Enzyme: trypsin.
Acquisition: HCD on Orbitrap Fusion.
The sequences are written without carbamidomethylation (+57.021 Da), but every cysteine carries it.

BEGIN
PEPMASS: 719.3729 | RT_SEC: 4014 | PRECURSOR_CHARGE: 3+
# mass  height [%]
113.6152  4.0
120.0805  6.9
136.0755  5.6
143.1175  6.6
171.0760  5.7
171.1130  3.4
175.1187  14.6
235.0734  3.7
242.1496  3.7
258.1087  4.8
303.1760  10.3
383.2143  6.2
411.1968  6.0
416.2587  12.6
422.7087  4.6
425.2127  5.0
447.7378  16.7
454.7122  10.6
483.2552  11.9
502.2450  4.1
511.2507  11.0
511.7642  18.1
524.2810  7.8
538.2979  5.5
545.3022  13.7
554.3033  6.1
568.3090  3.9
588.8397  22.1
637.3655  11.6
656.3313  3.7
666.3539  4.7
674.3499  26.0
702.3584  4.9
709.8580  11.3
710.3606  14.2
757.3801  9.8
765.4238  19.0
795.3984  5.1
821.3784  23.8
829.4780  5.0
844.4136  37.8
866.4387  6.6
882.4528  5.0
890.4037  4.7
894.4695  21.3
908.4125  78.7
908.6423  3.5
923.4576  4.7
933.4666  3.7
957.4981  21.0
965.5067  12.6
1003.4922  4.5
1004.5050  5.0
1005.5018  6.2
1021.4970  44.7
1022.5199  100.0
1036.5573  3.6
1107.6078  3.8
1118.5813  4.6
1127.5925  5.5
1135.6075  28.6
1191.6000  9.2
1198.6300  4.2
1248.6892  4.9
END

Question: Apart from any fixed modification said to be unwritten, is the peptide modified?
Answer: Yes. Mods: oxidation on M14.

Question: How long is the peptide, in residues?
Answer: 19 amino acid residues.

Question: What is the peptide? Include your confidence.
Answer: VPAQQLQEAGILSM[Oxidation]EELQR (confidence 95%)

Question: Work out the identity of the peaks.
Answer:
int GI-CO: 143.1175
int GI: 171.1130
y(1): 175.1187
int SM[Oxidation]: 235.0734
int QL: 242.1496
int QE: 258.1087
y(2): 303.1760
y(6)++: 411.1968
y(3): 416.2587
y(7)-CH4SO++: 422.7087
int PAQQ: 425.2127
y(7)++: 454.7122
y(8)-H2O++: 502.2450
y(8)++: 511.2507
b(5): 524.2810
int PAQQL: 538.2979
y(4): 545.3022
b(6): 637.3655
y(5)-H2O: 656.3313
int PAQQLQ: 666.3539
y(5): 674.3499
y(6)-CH4SO: 757.3801
b(7): 765.4238
y(6): 821.3784
y(7)-CH4SO: 844.4136
y(7)-H2O: 890.4037
b(8): 894.4695
y(7): 908.4125
y(8)-CH4SO: 957.4981
b(9): 965.5067
y(8)-H2O: 1003.4922
b(10)-H2O: 1004.5050
b(10)-NH3: 1005.5018
y(8): 1021.4970
b(10): 1022.5199
a(11): 1107.6078
b(11)-NH3: 1118.5813
b(11): 1135.6075
y(10): 1191.6000
b(12): 1248.6892

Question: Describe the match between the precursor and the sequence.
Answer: Calculation gives m/z 719.3720, hence an error of +1.2 ppm.

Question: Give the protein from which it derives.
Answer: Plectin (Plec, P30427), residues 2793 to 2811; it is shared, with other genes numbering 1.